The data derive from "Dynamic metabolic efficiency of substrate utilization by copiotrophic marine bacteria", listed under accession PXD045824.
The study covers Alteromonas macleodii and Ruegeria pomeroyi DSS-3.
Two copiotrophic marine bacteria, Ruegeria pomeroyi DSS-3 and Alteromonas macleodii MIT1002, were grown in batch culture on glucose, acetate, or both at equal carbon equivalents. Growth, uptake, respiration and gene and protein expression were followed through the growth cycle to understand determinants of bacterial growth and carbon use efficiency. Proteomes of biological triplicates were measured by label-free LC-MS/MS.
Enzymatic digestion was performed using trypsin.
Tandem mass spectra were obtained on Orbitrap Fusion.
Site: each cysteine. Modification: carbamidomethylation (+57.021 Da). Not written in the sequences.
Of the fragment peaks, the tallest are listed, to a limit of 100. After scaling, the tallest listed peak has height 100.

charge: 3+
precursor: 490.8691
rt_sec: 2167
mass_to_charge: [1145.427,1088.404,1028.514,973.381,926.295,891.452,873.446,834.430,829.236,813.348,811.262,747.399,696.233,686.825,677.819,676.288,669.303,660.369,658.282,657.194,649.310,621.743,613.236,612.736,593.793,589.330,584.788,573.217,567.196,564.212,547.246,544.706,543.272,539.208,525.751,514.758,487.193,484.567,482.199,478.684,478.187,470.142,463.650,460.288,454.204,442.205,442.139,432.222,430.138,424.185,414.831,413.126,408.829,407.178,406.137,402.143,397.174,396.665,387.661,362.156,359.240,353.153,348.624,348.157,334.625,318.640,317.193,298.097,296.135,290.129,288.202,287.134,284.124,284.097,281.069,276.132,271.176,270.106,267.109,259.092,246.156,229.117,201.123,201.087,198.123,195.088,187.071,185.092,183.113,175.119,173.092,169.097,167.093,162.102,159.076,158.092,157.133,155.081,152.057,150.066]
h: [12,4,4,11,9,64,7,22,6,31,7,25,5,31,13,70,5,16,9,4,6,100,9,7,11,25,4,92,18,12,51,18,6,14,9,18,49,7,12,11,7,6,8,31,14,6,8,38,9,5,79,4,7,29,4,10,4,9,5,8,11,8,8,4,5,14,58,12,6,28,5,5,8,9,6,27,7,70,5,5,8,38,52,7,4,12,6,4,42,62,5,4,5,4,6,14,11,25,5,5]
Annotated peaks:
mz,ion
155.081,int PG
158.092,y1-17
159.076,int DA-28
175.119,y1
187.071,int DA
201.123,a2
229.117,b2
246.156,y2
267.109,int HE
270.106,int DPG
298.097,int CH
317.193,y3
407.178,y7^2
413.126,int DCH
414.831,y11^3
430.138,int PGDC
432.222,y4
470.142,int GDCH
478.187,y8-18^2
478.684,y8-17^2
487.193,y8^2
544.706,y9^2
547.246,y5
564.212,y10-18^2
567.196,int PGDCH
573.217,y10^2
612.736,y11-18^2
613.236,y11-18^2 iso1
621.743,y11^2
658.282,y6-18
676.288,y6
813.348,y7
973.381,y8
1088.404,y9
1145.427,y10
Sequence: LDPGDCHEDDAAR
Match confidence: 0.99
Modifications: only the fixed ones | Chemical formula: C57H87N19O25S | Monoisotopic mass: 1469.5841 Da | Precursor mass error: +0.9 ppm | Intensity explained: 59% | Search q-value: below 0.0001 | Precursor neutral mass: 1469.585 Da